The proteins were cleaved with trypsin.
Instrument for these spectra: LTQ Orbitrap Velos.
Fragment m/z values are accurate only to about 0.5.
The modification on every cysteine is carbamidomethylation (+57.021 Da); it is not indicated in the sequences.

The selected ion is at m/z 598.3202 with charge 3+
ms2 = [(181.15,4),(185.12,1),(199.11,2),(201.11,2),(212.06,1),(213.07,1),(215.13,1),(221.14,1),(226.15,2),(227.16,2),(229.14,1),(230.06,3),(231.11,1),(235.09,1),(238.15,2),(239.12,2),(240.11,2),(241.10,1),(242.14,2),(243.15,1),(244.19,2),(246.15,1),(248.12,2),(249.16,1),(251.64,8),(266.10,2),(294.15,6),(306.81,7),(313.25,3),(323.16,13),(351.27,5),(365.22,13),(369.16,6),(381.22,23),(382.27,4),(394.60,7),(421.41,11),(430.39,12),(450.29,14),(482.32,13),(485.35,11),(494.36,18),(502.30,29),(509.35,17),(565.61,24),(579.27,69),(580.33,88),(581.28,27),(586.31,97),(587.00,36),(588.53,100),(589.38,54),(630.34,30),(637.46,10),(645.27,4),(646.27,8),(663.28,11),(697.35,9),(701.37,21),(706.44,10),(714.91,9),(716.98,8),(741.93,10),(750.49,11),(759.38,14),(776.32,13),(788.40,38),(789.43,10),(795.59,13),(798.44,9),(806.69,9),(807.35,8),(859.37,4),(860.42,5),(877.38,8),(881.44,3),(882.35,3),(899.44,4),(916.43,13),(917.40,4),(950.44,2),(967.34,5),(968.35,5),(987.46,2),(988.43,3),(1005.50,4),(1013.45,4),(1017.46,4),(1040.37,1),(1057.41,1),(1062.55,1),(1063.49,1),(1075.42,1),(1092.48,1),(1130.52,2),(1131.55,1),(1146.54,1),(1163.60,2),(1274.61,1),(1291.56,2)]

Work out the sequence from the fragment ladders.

With m/z 598.3202 and charge 3+, the precursor has a neutral mass of 1791.939 Da.

y ladder, starting at 19.018 for water plus a proton, read from the C-terminus:
y(n) 181.15: +162.13 = a stretch that the mass alone does not identify
y(n) 294.15: +113.00 = L/I
y(n) 365.22: +71.07 = A
y(n) 502.30: +137.08 = H
y(n) 630.34: +128.04 = K/Q
y(n) 701.37: +71.03 = A
y(n) 788.40: +87.03 = S
y(n) 916.43: +128.03 = K/Q
y(n) 1017.46: +101.03 = T
From the last y ion up to MH+: 775.49 = a stretch that the mass alone does not identify

The b ions, taken from the N-terminus, build up from a proton (1.007):
b(n) 663.28: +662.27 = a stretch that the mass alone does not identify
b(n) 776.32: +113.04 = L/I
b(n) 877.38: +101.06 = T
b(n) 1005.50: +128.12 = K/Q
b(n) 1092.48: +86.98 = S
b(n) 1163.60: +71.12 = A
b(n) 1291.56: +127.96 = K/Q

What the steps support is (662.27 Da)LT(K/Q)SA(K/Q)HAL(162.13 Da); they leave the rest open. Leu and Ile weigh the same, so both are written L.

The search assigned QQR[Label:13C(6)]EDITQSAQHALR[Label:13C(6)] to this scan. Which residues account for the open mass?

- QQR[Label:13C(6)]ED: calculated 662.308, observed 662.27
- R[Label:13C(6)]: calculated 162.121, observed 162.13
Calculated mass 1791.938 Da; observed 1791.939 Da.

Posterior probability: 0.99
Peak labels: {"y7": 788.40, "y5": 630.34, "y4": 502.30, "y10++": 565.61, "y6": 701.37, "b8-H2O++": 494.36, "y9++": 509.35, "b6-NH3": 759.38, "y3": 365.22, "b6": 776.32, "y8": 916.43, "b7-H2O++": 430.39, "b5": 663.28, "b13++": 750.49, "y7 iso1": 789.43, "b11-H2O++": 637.46, "b12++": 714.91, "b14++": 806.69, "b11++ or b5-NH3": 646.27, "b7": 877.38, "y4++": 251.64, "y7++": 394.60, "y2": 294.15, "y6++": 351.27, "b7-NH3": 860.42, "y1": 181.15, "b5-H2O": 645.27, "y8-NH3": 899.44, "y9": 1017.46, "b7-H2O": 859.37, "y8 iso1": 917.40, "b8": 1005.50, "b8-NH3": 988.43, "b11": 1291.56, "b10": 1163.60, "b8-H2O": 987.46, "b9": 1092.48}